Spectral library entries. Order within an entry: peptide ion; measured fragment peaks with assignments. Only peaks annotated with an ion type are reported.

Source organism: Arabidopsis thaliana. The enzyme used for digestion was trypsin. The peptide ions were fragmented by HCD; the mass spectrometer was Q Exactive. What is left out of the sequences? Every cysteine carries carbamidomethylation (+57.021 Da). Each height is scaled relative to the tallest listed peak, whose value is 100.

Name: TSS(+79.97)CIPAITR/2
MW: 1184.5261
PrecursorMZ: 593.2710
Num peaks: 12
161.092 6 a2
189.087 8 b2
276.167 6 y2
279.174 8 y5^2
418.139 6 b4-H3PO4
450.242 22 y8-H3PO4^2
493.757 7 y9-H3PO4^2
557.341 100 y5
670.425 9 y6
830.455 7 y7
899.477 7 y8-H3PO4
997.454 5 y8
Probability correct: 0.99

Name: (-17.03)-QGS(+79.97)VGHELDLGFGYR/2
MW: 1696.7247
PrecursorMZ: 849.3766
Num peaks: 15
175.119 9 y1
531.232 5 b6-H3PO4
599.294 9 y5
603.800 8 y10^2
632.310 8 y11^2
660.274 6 b7-H3PO4
712.378 14 y6
758.252 5 b7
800.382 100 prec-H3PO4^2
809.390 6 y7-H2O
827.405 10 y7
888.387 6 b9-H3PO4
940.490 13 y8
986.358 5 b9
1069.533 14 y9
Probability correct: 0.90

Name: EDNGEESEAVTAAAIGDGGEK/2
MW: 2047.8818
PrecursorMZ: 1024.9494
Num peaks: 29
390.199 19 y4
398.131 11 b4-H2O
505.226 7 y5
527.174 10 b5-H2O
545.184 11 b5
562.247 62 y6
656.216 11 b6-H2O
674.228 9 b6
675.332 28 y7
746.369 37 y8
817.407 38 y9
888.444 32 y10
890.301 9 b8
943.329 10 b9-H2O
944.317 8 b9-NH3
961.339 15 b9
989.491 100 y11
1015.946 8 prec-H2O^2
1016.444 13 prec-NH3^2
1042.396 10 b10-H2O
1060.407 20 b10
1088.560 40 y12
1159.597 46 y13
1161.454 7 b11
1288.641 19 y14
1303.532 8 b13
1375.677 36 y15
1487.663 7 b15
1504.715 24 y16
Probability correct: 0.99

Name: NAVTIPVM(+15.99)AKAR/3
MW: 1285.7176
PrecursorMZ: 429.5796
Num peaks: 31
143.118 4 int AV-CO
158.092 39 a2
169.134 6 int PV-CO
171.113 2 int AV
173.128 3 int VT-CO
183.113 3 int VT-H2O
186.087 32 b2
187.144 22 int TI-CO
197.129 4 int PV
201.123 5 int VT
215.139 6 int TI
268.130 4 b3-NH3
285.156 15 b3
296.665 2 y5^2
344.165 2 int PVM(+15.99)
346.200 2 y6^2
362.727 15 y7-CH4SO^2
394.726 100 y7^2
423.575 2 prec-H2O^3
445.289 4 y4
451.268 16 y8^2
501.792 18 y9^2
519.327 3 y10-CH4SO^2
528.325 4 y5-CH4SO
551.326 20 y10^2
586.842 2 y11^2
592.327 11 y5
691.392 4 y6
724.446 18 y7-CH4SO
788.445 44 y7
901.527 2 y8
Probability correct: 0.99